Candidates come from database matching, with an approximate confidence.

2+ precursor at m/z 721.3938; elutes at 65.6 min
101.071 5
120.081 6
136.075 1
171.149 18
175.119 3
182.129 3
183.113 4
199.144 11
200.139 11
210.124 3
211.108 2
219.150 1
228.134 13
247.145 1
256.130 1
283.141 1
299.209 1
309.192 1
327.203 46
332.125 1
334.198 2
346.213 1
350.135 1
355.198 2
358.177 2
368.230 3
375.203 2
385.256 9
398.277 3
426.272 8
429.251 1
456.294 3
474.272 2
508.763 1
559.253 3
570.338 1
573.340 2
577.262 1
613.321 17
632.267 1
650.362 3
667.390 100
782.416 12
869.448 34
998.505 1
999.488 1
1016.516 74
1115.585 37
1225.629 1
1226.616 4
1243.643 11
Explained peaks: y1 (175.119) | y3 (385.256) | y4 (456.294) | y5 (570.338) | y6 (667.390) | y6 2+ (334.198) | y7 (782.416) | y8 (869.448) | y9 (1016.516) | y9 2+ (508.763) | y10 (1115.585) | y11 (1243.643) | b2 (199.144) | b3 (327.203) | b4 (426.272) | b5 (573.340) | y3-NH3 (368.230) | y6-NH3 (650.362) | y9-H2O (998.505) | y9-NH3 (999.488) | y11-H2O (1225.629) | y11-NH3 (1226.616) | y11-H2O 2+ (613.321) | b3-H2O (309.192) | a2 (171.149) | a3 (299.209) | a4 (398.277) | internal VQ-CO (200.139) | internal VF-CO (219.150) | internal VQ (228.134) | internal VF (247.145) | internal PNA (283.141) | internal FSD-H2O (332.125) | internal FSD (350.135) | internal QVF (375.203) | internal VQVF (474.272) | imm Q (101.071) | imm F (120.081)
Sequence: VVQVFSDPNAPLR - very strong
Elemental formula: C65H104N18O19
Calculated monoisotopic mass: 1440.7725 Da
Share of listed intensity explained: 94%
From protein: NAD(P)-binding domain-containing protein (KIW84_075688, A0A9D4ZZT6)
Residues: 330-342
Measured neutral mass: 1440.773 Da
Residues the ladder does not order: P11-L12

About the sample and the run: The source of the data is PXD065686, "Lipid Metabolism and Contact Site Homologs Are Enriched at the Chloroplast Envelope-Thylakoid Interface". Sample: Lathyrus oleraceus. Sample conditions: material: chloroplast membrane fraction; extract: sucrose gradient membrane fraction, in-gel tryptic digest. The protease used was trypsin. Which instrument? Orbitrap Eclipse.